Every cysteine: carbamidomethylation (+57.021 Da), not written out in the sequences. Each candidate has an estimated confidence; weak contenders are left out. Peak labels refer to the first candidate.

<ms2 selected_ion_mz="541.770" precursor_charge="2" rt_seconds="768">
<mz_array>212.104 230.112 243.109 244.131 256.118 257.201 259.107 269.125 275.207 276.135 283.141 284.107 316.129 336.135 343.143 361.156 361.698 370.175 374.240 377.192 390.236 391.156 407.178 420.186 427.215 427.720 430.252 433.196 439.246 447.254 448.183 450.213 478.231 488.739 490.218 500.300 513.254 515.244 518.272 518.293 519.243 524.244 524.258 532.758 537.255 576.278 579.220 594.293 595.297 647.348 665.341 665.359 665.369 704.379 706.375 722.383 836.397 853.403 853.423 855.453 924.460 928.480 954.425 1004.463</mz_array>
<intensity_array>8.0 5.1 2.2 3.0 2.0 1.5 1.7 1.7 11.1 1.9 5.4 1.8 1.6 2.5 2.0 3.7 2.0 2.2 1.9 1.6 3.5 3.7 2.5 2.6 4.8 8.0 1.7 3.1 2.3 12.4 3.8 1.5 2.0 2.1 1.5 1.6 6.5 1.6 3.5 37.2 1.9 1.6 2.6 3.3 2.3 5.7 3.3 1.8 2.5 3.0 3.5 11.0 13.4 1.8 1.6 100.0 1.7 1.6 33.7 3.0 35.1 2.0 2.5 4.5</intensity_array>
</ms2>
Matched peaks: y_2+ +KK 275.207, y_3+ +D 390.236, y_4+ +G 447.254, y_5+ +A 518.293, y_6+ +F 665.359, y_7+ +G 722.383, y_7++ 361.698, y_8+ +M 853.423, y_8++ 427.215, y_9+ +A 924.460, y_10++ +T 513.254, b_3+ +GTA 230.112, b_4+ +M 361.156, y_6-H2O+ 647.348, y_7-H2O+ 704.379, y_8-NH3+ 836.397, b_3-H2O+ 212.104, b_4-H2O+ 343.143, precursor-H2O++ 532.758, int DK 244.131, int GFA 276.135, int MGF 336.135
Likeliest peptide: GTAMGFAGDKK
Confidence: 99%
Modifications: none
Molecular formula: C46H75N13O15S
Calculated monoisotopic mass: 1081.5226 Da
Intensity explained: 71%
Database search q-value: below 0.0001
Protein match: Cytochrome c, membrane-bound (BruAb1_0039, Q57FX5)
Protein positions: 150-160
Stretches of unproven order: none

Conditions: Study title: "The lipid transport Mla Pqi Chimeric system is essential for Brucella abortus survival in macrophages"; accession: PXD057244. This one is from Brucella abortus. Sample conditions: material: cell lysate; extract: Strep-tag affinity pull-down of MpcA (MagStrep XT beads). Digestion protease: trypsin. Instrument of acquisition: timsTOF Pro.